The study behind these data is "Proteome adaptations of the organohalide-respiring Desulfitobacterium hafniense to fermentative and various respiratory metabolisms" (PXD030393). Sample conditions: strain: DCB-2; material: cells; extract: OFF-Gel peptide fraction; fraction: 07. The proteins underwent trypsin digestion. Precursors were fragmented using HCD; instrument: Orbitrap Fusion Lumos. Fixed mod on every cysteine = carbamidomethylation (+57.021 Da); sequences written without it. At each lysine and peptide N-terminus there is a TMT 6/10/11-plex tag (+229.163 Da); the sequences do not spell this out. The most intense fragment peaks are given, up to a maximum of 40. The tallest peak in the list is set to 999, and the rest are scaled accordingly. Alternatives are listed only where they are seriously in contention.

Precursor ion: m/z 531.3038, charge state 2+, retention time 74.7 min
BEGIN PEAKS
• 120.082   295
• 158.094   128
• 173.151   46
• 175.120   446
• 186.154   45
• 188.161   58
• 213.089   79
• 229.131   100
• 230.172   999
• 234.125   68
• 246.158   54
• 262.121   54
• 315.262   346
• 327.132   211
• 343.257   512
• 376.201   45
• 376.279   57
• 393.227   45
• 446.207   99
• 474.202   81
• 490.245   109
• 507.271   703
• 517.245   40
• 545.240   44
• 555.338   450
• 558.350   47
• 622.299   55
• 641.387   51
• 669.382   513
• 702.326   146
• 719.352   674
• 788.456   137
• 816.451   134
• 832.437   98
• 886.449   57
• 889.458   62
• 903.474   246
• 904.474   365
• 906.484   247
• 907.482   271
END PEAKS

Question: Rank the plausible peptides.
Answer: {"LPDNFAR": "99%"}

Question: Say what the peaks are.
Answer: 175.12 [y(1)+] | 246.16 [y(2)+] | 393.23 [y(3)+] | 507.27 [y(4)+] | 622.30 [y(5)+] | 719.35 [y(6)+] | 343.26 [b(1)+] | 555.34 [b(3)+] | 669.38 [b(4)+] | 816.45 [b(5)+] | 158.09 [y(1)-NH3+] | 229.13 [y(2)-NH3+] | 376.20 [y(3)-NH3+] | 490.25 [y(4)-NH3+] | 702.33 [y(6)-NH3+] | 315.26 [a(1)+] | 641.39 [a(4)+] | 788.46 [a(5)+] | 213.09 [internal PD] | 234.13 [internal NF-CO] | 262.12 [internal NF] | 327.13 [internal PDN] | 474.20 [internal PDNF] | 545.24 [internal PDNFA] | 120.08 [Imm-F] | 230.17 [whole tag]

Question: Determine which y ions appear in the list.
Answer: y1, y2, y3, y4, y5 and y6.

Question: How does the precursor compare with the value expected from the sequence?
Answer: That is an error of +5.8 ppm, since the calculated m/z is 531.3007.